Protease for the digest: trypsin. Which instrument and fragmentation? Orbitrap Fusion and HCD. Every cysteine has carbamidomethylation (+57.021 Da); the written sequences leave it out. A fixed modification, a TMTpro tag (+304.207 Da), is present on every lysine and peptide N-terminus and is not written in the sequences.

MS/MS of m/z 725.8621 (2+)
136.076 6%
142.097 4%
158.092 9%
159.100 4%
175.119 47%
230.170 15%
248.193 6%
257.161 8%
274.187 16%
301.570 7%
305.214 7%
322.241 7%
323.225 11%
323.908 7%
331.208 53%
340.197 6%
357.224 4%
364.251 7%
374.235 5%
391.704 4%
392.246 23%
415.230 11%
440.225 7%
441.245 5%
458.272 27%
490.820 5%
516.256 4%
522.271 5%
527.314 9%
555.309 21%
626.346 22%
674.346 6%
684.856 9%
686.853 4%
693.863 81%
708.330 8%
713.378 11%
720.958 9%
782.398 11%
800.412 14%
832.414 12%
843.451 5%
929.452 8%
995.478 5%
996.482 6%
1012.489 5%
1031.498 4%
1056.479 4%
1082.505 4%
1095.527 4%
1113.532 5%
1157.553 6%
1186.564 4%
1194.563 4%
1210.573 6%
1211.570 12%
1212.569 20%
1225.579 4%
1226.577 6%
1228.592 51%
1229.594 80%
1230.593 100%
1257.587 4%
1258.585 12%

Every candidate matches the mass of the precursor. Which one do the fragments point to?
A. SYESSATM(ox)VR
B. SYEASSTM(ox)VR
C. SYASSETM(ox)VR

C = SYASSETM(ox)VR.

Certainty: 0.99
Ions assigned: p-CH4SO²⁺ at 693.863, y1 at 175.119, y4-CH4SO at 458.272, b1 at 392.246, b3 at 626.346, b2 at 555.309, y2 at 274.187, b5 at 800.412, y8-CH4SO at 832.414, b9-H2O at 1258.585, b4 at 713.378, b5-H2O at 782.398, y1-NH3 at 158.092, a2 at 527.314, b6 at 929.452, y2-NH3 at 257.161, tag ion at 305.214, a1 at 364.251, immonium Y at 136.076, y6-CH4SO at 674.346, y9-CH4SO 13C at 996.482, b7-H2O at 1012.489, y9-CH4SO at 995.478, y4 at 522.271, b8-CH4SO at 1113.532, y3-CH4SO at 357.224